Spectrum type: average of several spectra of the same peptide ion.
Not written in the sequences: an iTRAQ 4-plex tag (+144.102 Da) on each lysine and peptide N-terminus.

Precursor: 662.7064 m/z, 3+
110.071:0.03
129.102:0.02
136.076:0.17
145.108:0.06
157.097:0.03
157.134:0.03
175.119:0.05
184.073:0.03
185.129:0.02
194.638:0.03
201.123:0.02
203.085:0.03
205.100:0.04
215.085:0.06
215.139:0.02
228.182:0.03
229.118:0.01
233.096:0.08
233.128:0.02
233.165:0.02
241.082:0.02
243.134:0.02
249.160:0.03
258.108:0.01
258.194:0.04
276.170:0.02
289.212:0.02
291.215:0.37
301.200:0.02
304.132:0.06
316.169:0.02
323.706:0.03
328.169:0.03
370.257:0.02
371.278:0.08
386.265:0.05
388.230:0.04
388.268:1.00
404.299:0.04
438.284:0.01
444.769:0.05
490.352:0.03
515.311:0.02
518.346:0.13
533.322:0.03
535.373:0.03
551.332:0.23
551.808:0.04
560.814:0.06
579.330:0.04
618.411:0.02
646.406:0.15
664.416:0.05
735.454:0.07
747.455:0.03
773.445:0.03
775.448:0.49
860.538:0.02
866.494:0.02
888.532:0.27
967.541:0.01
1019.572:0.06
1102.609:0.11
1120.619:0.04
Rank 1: LLFQELMTMAIYPK - 0.99
Mods: only the fixed ones; Chemical formula: C88[13C]6H152N18[15N]2O22S2; Theoretical neutral mass: 1985.0973 Da; Explained intensity: 82%; Bonds covered: 13 of 13
Marked peaks:
Y immonium: 136.076
intact tag: 145.108
int. AI-CO: 157.134
int. AI: 185.129
y2^2: 194.638
int. MA: 203.085
int. MT-CO: 205.100
int. MT-H2O: 215.085
int. EL-CO: 215.139
int. MT: 233.096
int. EL: 243.134
int. QE: 258.108
b1: 258.194
y3^2: 276.170
y1: 291.215
int. TMA: 304.132
int. MAI: 316.169
y2-H2O: 370.257
b2: 371.278
y2: 388.268
a3: 490.352
b3: 518.346
y3-H2O: 533.322
y3: 551.332
a4: 618.411
b4: 646.406
y4: 664.416
y5: 735.454
a5: 747.455
b5: 775.448
a6: 860.538
y6: 866.494
b6: 888.532
y7: 967.541
b7: 1019.572
b8-H2O: 1102.609
b8: 1120.619

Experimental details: The sample was obtained from Plasmodium falciparum. Peptides were fragmented with HCD.